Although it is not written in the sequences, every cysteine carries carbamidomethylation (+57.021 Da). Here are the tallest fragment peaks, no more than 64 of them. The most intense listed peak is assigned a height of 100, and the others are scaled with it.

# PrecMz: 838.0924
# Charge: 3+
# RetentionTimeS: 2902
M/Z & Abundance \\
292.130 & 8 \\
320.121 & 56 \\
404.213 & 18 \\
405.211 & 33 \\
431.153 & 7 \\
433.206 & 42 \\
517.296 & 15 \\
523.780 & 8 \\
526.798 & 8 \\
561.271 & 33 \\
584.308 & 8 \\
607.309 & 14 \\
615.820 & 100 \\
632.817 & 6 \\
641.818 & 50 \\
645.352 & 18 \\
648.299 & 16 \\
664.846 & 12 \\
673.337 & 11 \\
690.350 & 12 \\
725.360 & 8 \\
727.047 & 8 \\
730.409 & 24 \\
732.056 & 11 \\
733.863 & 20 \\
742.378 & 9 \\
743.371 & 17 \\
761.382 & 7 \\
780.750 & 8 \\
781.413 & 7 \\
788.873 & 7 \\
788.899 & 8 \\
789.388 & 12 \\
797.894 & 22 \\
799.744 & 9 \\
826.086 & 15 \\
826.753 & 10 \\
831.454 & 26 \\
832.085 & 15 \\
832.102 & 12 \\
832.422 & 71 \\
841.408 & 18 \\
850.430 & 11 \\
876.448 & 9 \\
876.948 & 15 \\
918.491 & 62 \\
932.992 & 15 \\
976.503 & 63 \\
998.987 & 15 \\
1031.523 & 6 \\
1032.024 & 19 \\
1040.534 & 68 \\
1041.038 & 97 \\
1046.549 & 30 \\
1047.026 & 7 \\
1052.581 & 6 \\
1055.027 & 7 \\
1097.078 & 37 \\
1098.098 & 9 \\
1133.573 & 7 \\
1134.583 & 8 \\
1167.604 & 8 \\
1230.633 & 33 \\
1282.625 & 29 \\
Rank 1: unidentified
Neutral mass: 2511.255 Da

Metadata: Organism of origin: Candidatus Lokiarchaeum ossiferum. Sample conditions: material: formaldehyde-crosslinked cell lysate; treatment: anti-Lokiactin antibody pull-down; extract: immunoprecipitation, on-bead digest. Proteins were digested with trypsin. The experiment used timsTOF HT as its mass spectrometer.